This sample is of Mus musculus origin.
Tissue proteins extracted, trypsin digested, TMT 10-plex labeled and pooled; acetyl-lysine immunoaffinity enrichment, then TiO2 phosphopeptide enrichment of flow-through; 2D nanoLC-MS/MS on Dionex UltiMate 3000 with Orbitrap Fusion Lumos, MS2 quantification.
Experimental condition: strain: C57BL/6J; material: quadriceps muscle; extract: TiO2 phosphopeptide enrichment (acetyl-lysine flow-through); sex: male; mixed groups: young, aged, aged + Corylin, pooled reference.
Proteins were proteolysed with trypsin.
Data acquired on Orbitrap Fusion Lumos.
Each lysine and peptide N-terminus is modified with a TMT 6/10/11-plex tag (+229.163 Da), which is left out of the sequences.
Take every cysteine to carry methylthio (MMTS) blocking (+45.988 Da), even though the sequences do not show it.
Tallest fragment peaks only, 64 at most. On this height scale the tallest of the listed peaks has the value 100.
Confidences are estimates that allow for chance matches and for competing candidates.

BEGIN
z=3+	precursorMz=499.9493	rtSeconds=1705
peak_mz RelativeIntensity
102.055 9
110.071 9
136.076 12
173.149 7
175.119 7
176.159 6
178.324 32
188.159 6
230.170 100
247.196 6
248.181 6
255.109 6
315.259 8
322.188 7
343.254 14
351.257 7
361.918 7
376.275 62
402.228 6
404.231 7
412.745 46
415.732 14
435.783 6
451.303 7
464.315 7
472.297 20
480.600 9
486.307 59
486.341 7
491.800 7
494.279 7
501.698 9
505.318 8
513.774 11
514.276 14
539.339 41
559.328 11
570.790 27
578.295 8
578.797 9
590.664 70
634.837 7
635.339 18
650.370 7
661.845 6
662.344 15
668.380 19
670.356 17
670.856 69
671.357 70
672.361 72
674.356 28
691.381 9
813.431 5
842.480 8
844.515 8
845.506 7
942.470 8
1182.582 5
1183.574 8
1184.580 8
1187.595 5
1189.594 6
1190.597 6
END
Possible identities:
1. IQ(deam)SDREYK (confidence 0.50)
2. LQ(deam)SDREYK (confidence 0.50)
Matched peaks, taking the likeliest candidate: 376.28 is y_1, 539.34 is y_2, 668.38 is y_3, 412.75 is y_4(2+), 513.77 is y_6(2+), 578.30 is y_7(2+), 343.25 is b_1, 472.30 is b_2, 559.33 is b_3, 674.36 is b_4, 415.73 is b_5(2+), 650.37 is y_3-H2O, 404.23 is y_4-NH3(2+), 813.43 is b_5-NH3, 942.47 is b_6-NH3, 315.26 is a_1, 102.06 is immonium E, 136.08 is immonium Y, 230.17 is whole tag, 514.28 is y_6(2+) M+1, 578.80 is y_7(2+) M+1